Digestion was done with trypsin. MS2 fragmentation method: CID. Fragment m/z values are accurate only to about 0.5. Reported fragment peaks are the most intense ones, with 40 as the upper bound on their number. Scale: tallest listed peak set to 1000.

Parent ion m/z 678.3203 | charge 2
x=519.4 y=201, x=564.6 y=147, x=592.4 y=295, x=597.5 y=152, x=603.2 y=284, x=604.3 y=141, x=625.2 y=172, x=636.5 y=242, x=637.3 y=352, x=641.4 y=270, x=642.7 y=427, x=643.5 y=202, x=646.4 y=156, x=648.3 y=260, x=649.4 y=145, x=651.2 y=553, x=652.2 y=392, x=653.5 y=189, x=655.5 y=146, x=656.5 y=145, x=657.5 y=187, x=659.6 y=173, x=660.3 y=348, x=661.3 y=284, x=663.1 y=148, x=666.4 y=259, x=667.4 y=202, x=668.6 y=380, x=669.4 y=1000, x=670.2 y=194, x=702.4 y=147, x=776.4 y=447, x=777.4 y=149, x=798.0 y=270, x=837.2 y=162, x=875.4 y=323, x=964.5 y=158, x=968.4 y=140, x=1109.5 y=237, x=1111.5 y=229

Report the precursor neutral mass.
1354.626 Da, from (m/z − 1.00728) × 2.

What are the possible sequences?
MDSFVQEMLQK
Assignment confidence: confident

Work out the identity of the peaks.
  519.4 y4
  648.3 y5
  649.4 y5+i
  669.4 parent-18^2
  776.4 y6
  777.4 y6+i
  837.2 b7
  875.4 y7
  968.4 b8
  1109.5 y9

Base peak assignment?
The peak at m/z 669.4 is assigned to parent-18^2, which represents the whole peptide after loss of water.

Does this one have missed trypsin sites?
No missed cleavages.

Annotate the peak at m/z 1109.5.
At m/z 1109.5: y9, corresponding to the last 9 residues (SFVQEMLQK), charge 1+.

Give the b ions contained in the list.
b7 and b8.